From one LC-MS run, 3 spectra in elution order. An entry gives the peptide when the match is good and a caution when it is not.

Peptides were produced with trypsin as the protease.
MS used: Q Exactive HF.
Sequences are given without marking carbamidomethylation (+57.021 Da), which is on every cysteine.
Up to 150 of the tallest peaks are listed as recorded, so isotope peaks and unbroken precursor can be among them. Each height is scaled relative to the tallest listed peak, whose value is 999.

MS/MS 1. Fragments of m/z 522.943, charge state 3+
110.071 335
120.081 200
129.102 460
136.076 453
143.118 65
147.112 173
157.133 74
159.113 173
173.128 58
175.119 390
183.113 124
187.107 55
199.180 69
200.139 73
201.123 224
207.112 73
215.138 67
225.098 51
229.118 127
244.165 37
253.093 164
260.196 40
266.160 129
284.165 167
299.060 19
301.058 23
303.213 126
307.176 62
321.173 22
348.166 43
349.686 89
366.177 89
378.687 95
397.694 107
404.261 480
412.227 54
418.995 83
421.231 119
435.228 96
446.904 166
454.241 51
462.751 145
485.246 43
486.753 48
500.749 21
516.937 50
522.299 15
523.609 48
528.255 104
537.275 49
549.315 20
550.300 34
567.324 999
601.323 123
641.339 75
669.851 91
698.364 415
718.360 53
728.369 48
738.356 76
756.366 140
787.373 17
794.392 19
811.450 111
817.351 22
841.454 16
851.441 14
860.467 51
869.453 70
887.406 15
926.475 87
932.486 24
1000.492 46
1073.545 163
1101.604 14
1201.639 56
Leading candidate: LDHKFDLM[Oxidation]YAK[Methyl]R
Conf.: 0.35
Also possible: IDHKFDLM[Oxidation]YAK[Methyl]R, 0.35
These differ only by I and L, which have the same mass.
Peak identities under the best match:
imm. Y 136.076
y(5) 698.364
y(1) 175.119
imm. H 110.071
a(2) 201.123
imm. F 120.081
y(10)³⁺ 446.904
int. DH 253.093
y(8) 1073.545
b(6) 756.366
int. HK 266.160
b(2) 229.118
y(9)²⁺ 601.323
y(6) 811.450
int. DHKF 528.255
b(7)²⁺ 435.228
b(6)²⁺ 378.687
y(10)²⁺ 669.851
b(3) 366.177
y(5)²⁺ 349.686
y(7) 926.475
b(6)-H2O 738.356
b(5) 641.339
b(7) 869.453
y(9) 1201.639
y(11)-H2O²⁺ 718.360
int. DH-CO 225.098
precursor-H2O³⁺ 516.937
y(8)²⁺ 537.275
a(6) 728.369
b(3)-H2O 348.166
y(11)³⁺ 485.246
b(5)²⁺ 321.173
a(7) 841.454
b(7)-H2O 851.441

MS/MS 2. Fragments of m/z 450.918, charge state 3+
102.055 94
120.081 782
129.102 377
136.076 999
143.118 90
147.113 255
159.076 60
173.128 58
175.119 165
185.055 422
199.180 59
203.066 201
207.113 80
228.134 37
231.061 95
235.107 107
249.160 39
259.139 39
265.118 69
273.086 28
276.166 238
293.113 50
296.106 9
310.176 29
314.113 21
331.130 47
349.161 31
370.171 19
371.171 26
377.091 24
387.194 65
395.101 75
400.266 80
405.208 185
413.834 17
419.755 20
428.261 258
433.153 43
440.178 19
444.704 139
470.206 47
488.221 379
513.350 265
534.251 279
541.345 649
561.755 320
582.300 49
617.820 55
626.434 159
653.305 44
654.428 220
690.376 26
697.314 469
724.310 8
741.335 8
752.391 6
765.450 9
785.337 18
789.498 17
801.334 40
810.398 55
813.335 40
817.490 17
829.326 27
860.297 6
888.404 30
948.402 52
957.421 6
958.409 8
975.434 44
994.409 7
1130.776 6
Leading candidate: R[Methyl]ISGLIYEETR
Conf.: 0.85
Matched intensity: 50%
Peak identities:
imm. Y 136.076
b(5) 541.345
y(5) 697.314
y(4) 534.251
a(5) 513.350
b(4) 428.261
y(2) 276.166
b(6) 654.428
y(3) 405.208
y(1) 175.119
a(6) 626.434
imm. E 102.055
a(4) 400.266
int. YE-CO 265.118
y(3)-H2O 387.194
y(6) 810.398
int. YE 293.113
y(10)-NH3²⁺ 582.300
y(2)-NH3 259.139
y(5)²⁺ 349.161
a(7) 789.498
b(7) 817.490

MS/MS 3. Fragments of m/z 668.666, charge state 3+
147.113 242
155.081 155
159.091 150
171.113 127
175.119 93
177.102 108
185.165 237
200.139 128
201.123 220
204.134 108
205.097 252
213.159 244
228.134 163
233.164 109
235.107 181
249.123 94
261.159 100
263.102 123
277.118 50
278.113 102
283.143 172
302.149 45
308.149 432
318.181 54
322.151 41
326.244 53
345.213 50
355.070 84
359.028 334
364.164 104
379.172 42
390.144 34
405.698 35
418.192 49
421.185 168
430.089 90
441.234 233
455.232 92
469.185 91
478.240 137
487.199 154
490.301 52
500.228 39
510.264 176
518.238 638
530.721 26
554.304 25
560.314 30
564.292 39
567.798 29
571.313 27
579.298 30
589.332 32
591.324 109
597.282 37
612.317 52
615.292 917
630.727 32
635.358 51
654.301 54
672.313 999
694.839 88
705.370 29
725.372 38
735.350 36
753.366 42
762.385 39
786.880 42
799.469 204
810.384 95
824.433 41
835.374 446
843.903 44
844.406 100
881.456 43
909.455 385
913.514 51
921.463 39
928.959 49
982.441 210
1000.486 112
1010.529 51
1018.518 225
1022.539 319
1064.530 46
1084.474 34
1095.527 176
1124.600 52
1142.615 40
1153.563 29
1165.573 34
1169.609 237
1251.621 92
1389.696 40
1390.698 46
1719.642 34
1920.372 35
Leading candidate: FGM[Oxidation]SPSKGVLFYGPPGCGK as its M+2 isotope
Conf.: 0.90
Matched intensity: 40%
Peak identities:
y(7) 672.313
y(6) 615.292
y(5) 518.238
y(8) 835.374
y(6)²⁺ 308.149
b(2) 205.097
y(1) 147.113
y(9) 982.441
y(10) 1095.527
y(4) 421.185
a(2) 177.102
y(2) 204.134
y(3) 364.164
y(12) 1251.621
int. PPGCG 469.185
y(8)²⁺ 418.192